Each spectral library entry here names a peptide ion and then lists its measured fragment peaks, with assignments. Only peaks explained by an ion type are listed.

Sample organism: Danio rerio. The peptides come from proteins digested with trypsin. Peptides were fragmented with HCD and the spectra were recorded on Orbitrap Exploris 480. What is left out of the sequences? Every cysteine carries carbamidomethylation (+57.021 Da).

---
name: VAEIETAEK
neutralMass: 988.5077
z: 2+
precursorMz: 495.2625
Mz: [129.102, 130.086, 143.118, 145.098, 147.113, 155.083, 171.113, 173.093, 201.088, 215.139, 225.124, 243.135, 258.145, 276.155, 300.157, 302.134, 347.192, 430.231, 431.177, 448.241, 559.275, 577.285, 672.355, 690.368, 801.399, 819.410, 872.433, 890.447]
intensity: [465, 147, 974, 31, 247, 36, 731, 120, 141, 125, 59, 85, 98, 158, 162, 53, 151, 34, 65, 468, 159, 462, 37, 561, 234, 1000, 65, 909]
assignment: ["y1-H2O", "y1-NH3", "a2", "int(TA-CO)", "y1", "int(TA-H2O)", "b2", "int(TA)", "int(AE)", "int(EI-CO)", "int(EI-H2O)", "int(EI)", "y2-H2O", "y2", "b3", "int(ETA)", "y3", "y4-H2O", "int(ETAE)", "y4", "y5-H2O", "y5", "y6-H2O", "y6", "y7-H2O", "y7", "y8-H2O", "y8"]
Assignment confidence: 0.99

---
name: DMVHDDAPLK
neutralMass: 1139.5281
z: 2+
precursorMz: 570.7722
Mz: [110.071, 129.102, 130.086, 147.113, 183.149, 211.144, 219.080, 247.076, 253.093, 260.196, 357.250, 368.120, 398.204, 428.288, 439.158, 447.739, 483.202, 513.257, 543.315, 561.768, 562.262, 598.226, 658.341, 713.257, 766.280, 777.389, 784.295, 795.401, 881.343, 894.469, 966.430, 994.424]
intensity: [630, 586, 450, 855, 69, 60, 684, 500, 173, 94, 308, 179, 734, 254, 306, 284, 160, 77, 172, 45, 58, 133, 458, 369, 75, 47, 1000, 855, 83, 247, 66, 106]
assignment: ["H immonium", "y1-H2O", "y1-NH3", "y1", "int(PL-CO)", "int(PL)", "a2", "b2", "int(HD)", "y2", "y3", "int(HDD)", "y7^2+", "y4", "int(HDDA)", "y8^2+", "b4", "y9^2+", "y5", "parent-H2O^2+", "parent-NH3^2+", "b5", "y6", "b6", "b7-H2O", "y7-H2O", "b7", "y7", "b8", "y8", "a9", "b9"]
Assignment confidence: 0.99

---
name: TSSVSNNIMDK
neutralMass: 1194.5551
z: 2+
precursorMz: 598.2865
Mz: [129.102, 130.086, 147.113, 161.092, 171.077, 189.087, 258.108, 262.141, 276.120, 316.125, 342.180, 357.178, 393.181, 429.210, 495.245, 506.264, 620.311, 734.348, 821.383, 920.455, 989.481, 1007.484, 1094.525]
intensity: [425, 138, 272, 623, 216, 360, 394, 232, 84, 82, 50, 61, 230, 119, 136, 108, 123, 186, 1000, 212, 42, 451, 119]
assignment: ["y1-H2O", "y1-NH3", "y1", "a2", "b2-H2O", "b2", "b3-H2O", "y2", "b3", "int(SNN)", "int(NNI)", "b4-H2O", "y3", "int(SNNI)", "y9-H2O^2+", "y4", "y5", "y6", "y7", "y8", "y9-H2O", "y9", "y10"]
Assignment confidence: 0.99